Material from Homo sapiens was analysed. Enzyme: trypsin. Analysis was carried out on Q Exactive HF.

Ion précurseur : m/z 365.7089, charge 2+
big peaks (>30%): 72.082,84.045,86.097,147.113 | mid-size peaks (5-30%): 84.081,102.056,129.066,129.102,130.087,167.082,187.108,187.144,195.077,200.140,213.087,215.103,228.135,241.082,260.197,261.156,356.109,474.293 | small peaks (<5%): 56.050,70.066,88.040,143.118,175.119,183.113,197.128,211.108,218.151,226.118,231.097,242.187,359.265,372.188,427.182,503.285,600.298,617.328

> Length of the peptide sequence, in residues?
The peptide is 7 residues long.

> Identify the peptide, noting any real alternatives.
LNGEVAK 0.90

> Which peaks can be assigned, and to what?
147.113 [y(1)] | 218.151 [y(2)] | 503.285 [y(5)] | 617.328 [y(6)] | 228.135 [b(2)] | 129.102 [y(1)-H2O] | 130.087 [y(1)-NH3] | 600.298 [y(6)-NH3] | 211.108 [b(2)-NH3] | 200.140 [a(2)] | 72.082 [imm V] | 84.045 [imm E-H2O] | 84.081 [imm K-NH3] | 86.097 [imm L/I] | 102.056 [imm E]

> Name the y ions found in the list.
y1, y2, y5 and y6.

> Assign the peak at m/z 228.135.
Assignment for m/z 228.135: b(2), i.e. the first 2 residues (LN), charge 1+.

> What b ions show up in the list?
b2.

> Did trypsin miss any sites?
Count: 0.